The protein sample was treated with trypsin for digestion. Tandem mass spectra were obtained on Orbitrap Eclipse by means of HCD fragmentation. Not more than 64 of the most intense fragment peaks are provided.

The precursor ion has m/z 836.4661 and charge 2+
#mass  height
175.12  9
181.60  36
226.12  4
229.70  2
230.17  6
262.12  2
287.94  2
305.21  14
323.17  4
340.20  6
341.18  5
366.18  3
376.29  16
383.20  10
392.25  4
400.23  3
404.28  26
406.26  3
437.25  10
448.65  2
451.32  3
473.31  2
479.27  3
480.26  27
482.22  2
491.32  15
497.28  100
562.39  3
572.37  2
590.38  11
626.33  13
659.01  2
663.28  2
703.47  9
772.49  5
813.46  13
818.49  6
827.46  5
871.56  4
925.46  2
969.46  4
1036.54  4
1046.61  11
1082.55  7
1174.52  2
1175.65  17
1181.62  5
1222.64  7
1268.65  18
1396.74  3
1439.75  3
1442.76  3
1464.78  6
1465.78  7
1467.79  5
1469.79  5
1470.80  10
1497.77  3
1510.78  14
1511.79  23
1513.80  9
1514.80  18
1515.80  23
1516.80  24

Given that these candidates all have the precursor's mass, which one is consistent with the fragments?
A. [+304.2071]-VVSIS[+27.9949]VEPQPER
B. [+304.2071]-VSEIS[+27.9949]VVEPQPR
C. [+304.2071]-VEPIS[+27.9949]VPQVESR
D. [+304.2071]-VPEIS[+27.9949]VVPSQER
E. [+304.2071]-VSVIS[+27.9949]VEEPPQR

(E)
The b and y ions that match come to 11 for A, 11 for B, 4 for C, 4 for D and 15 for E.

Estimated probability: 85%
Matched peaks: 175.12 y1 | 400.23 y3 | 497.28 y4 | 626.33 y5 | 969.46 y8 | 1082.55 y9 | 1181.62 y10 | 1268.65 y11 | 404.28 b1 | 491.32 b2 | 590.38 b3 | 703.47 b4 | 818.49 b5 | 1046.61 b7 | 1175.65 b8 | 383.20 y3-NH3 | 479.27 y4-H2O | 480.26 y4-NH3 | 473.31 b2-H2O | 572.37 b3-H2O | 376.29 a1 | 562.39 a3 | 827.46 precursor-H2O^2 | 226.12 int PQ | 323.17 int PPQ | 305.21 whole tag